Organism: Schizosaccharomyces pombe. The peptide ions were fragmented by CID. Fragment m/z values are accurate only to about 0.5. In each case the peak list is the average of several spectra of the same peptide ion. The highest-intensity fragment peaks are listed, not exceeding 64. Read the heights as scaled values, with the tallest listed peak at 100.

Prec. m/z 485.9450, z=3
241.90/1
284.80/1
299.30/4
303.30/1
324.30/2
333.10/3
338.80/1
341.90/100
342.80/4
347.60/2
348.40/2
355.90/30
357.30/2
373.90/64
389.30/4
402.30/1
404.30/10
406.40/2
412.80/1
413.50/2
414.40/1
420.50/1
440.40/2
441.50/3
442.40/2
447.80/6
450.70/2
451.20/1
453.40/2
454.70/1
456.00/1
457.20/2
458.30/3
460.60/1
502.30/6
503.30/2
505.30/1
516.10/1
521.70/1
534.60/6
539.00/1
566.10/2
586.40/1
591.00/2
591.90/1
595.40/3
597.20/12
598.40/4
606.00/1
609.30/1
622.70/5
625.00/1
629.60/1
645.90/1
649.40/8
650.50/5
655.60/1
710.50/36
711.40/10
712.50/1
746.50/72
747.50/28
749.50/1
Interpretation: DPLRDIPFLIEK
Est. probability: 0.99
Close rivals: nothing close
Chemical formula: C68H110N16O19
Calculated monoisotopic mass: 1454.8133 Da
Intensity explained: 60%
Backbone bonds with an ion: 7 of 11
Protein match: Methylenetetrahydrofolate reductase 2 (met11, O74927)
Location: 168-179
Order taken from the database: D1-L3, R4-D5, E11-K12
Ions assigned: 389.30 y3 +IEK, 502.30 y4 +L, 649.40 y5 +F, 746.50 y6 +P, 373.90 y6++, 566.10 y9++ +RDI, 597.20 b5, 299.30 b5++, 710.50 b6 +I, 355.90 b6++, 404.30 b7++ +P, 591.00 b10++ +FLI, 503.30 y4 isotope, 711.40 b6 isotope, 747.50 y6 isotope